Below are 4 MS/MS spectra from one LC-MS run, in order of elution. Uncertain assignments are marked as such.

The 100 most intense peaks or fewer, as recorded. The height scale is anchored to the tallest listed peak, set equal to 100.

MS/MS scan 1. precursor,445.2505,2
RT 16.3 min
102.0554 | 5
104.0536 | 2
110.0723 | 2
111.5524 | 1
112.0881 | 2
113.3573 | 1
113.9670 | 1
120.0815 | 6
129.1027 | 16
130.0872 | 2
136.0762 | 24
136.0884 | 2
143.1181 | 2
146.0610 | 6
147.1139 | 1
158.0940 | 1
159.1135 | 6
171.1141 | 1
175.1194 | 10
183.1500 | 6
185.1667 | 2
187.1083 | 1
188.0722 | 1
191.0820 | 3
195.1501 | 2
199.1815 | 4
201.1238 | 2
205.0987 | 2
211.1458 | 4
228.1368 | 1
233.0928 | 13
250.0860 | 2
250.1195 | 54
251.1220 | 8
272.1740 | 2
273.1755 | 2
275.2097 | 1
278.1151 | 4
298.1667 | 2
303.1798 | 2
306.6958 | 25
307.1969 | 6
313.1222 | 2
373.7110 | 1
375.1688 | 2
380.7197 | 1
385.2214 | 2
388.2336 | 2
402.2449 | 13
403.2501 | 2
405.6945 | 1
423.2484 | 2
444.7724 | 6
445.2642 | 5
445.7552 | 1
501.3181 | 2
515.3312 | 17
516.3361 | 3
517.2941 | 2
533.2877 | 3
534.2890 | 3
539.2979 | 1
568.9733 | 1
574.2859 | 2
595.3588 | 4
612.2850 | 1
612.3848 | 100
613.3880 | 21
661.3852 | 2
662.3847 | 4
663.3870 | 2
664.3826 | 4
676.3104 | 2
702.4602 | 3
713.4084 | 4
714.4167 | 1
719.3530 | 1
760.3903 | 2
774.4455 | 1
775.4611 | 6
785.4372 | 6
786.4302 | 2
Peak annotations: 175.1194 y1 +R; 303.1798 y2 +Q; 402.2449 y3 +V; 515.3312 y4 +L; 612.3848 y5 +P; 306.6958 y5++; 388.2336 y6++ +Y; 278.1151 b2 +NY; 375.1688 b3 +P; 158.0940 y1-NH3; 385.2214 y3-NH3; 595.3588 y5-NH3; 250.1195 a2; 183.1500 int PL-CO; 211.1458 int PL; 228.1368 int VQ; 112.0881 imm. R-NH3; 136.0762 imm. Y; 251.1220 a2 13C; 307.1969 y5++ 13C; 403.2501 y3 13C; 516.3361 y4 13C; 613.3880 y5 13C
Top candidate: NYPLVQR (prob. 95%)
Modifications: none
Elemental formula: C40H64N12O11
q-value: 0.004

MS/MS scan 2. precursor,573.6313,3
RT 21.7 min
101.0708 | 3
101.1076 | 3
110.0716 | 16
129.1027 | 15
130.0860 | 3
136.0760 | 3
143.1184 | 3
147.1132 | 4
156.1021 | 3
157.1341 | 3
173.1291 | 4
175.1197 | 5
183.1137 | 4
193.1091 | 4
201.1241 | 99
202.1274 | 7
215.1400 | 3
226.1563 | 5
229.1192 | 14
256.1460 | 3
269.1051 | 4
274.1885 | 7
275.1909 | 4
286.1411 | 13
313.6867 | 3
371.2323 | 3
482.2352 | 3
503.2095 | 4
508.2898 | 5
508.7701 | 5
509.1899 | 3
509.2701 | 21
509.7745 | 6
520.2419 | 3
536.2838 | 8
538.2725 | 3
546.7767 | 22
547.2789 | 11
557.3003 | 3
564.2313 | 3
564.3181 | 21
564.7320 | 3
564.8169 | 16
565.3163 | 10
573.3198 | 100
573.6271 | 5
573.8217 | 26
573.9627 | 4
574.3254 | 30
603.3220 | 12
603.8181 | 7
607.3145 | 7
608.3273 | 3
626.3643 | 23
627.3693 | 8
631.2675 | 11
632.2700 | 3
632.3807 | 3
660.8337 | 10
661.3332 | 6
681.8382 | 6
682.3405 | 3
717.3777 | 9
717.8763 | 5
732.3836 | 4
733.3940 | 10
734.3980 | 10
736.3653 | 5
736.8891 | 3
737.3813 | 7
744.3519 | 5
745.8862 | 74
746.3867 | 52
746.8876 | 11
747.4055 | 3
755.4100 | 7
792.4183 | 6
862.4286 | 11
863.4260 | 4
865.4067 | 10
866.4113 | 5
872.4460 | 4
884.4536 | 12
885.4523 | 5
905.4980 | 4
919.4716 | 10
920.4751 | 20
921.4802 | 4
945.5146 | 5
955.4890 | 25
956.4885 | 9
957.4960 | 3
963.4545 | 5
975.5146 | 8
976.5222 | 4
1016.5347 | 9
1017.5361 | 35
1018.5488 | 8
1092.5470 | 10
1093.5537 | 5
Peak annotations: nothing assigned
Top candidate: no confident match

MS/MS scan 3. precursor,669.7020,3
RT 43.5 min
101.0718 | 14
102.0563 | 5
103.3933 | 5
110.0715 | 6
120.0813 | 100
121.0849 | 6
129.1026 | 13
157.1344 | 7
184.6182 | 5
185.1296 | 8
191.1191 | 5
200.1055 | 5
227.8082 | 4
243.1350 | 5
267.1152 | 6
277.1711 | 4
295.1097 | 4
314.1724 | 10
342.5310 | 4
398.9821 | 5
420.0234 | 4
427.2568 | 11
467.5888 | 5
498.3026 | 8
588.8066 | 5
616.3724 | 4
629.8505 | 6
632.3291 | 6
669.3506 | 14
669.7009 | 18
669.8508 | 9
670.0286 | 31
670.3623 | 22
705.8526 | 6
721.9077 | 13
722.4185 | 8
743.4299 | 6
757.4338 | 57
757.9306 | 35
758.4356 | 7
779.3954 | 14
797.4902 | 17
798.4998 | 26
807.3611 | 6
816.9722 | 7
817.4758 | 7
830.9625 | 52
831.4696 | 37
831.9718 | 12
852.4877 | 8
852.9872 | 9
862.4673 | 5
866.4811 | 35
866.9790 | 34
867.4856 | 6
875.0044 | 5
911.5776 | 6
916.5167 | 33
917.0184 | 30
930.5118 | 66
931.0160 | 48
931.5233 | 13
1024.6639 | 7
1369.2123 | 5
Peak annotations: nothing assigned
Top candidate: unknown

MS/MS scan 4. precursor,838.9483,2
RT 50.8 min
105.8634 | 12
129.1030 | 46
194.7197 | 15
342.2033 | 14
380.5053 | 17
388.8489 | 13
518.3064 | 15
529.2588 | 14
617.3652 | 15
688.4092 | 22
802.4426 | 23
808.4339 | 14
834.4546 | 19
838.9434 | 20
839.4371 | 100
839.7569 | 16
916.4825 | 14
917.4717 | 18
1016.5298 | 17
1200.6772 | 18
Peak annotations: nothing assigned
Top candidate: unassigned

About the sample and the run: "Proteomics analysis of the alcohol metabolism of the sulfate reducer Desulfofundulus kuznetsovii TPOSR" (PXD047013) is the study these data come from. Origin (species): Desulfofundulus sp. TPOSR. Cell pellets sonicated in Tris-HCl, reduced (DTT), denatured (urea), alkylated (acrylamide), protein aggregation capture on magnetic beads, trypsin digestion, C8 cleanup; nanoLC C18 50 min gradient, Orbitrap Exploris 480 MS/MS, label-free quantification. The sample: strain: TPOSR (DSM 110707); genome: GCF_011393055.1; material: cells; treatment: lactate (20 mM) as electron donor; time: mid-exponential phase. The proteins were cleaved with trypsin. Fragmentation: HCD; instrument: Orbitrap Exploris 480.